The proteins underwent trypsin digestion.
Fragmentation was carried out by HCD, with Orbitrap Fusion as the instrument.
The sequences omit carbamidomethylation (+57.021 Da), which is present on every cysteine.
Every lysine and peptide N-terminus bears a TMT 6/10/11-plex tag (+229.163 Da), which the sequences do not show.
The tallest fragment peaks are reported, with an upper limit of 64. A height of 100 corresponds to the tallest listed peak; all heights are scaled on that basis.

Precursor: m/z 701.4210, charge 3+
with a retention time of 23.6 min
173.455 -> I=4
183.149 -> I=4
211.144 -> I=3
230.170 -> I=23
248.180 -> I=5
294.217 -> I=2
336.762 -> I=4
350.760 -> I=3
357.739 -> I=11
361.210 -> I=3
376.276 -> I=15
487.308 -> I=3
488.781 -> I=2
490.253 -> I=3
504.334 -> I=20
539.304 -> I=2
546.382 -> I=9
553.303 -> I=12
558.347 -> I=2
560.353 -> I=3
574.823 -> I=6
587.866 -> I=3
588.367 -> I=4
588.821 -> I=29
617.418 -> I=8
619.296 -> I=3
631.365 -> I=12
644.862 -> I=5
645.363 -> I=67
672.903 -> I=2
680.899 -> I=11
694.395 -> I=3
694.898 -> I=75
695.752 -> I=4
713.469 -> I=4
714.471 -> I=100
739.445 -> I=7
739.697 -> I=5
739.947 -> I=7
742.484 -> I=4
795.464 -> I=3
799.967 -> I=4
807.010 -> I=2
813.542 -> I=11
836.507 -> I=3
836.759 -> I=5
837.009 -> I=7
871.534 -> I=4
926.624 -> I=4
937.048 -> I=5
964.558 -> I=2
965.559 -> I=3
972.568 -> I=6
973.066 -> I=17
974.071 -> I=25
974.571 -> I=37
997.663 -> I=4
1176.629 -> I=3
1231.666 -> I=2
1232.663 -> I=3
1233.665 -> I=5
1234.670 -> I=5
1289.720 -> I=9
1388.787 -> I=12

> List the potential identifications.
MEEKEALVPIQK [confident]

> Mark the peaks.
internal PI-CO 183.149, internal PI 211.144, tag ion 230.170, y4++ 357.739, b1 361.210, y1 376.276, y2-NH3 487.308, b4++ 488.781, b2 490.253, y2 504.334, b5++ 553.303, internal KEA 558.347, b6++ 588.821, y3 617.418, b3 619.296, b7++ 645.363, b8++ 694.898, precursor-NH3+++ 695.752, y4 714.471, y9++ 742.484, b10++ 799.967, y10++ 807.010, y5 813.542, y11++ 871.534, y6 926.624, y7 997.663, b6 1176.629, b7 1289.720, b8 1388.787

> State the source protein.
Dickkopf-like protein 1 (DKKL1, Q9UK85), residues 143 to 154.

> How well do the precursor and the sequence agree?
The expected m/z is 701.4215, making the error -0.7 ppm.

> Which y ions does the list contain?
y1, y2, y3, y4, y5, y6, y7, y9, y10 and y11.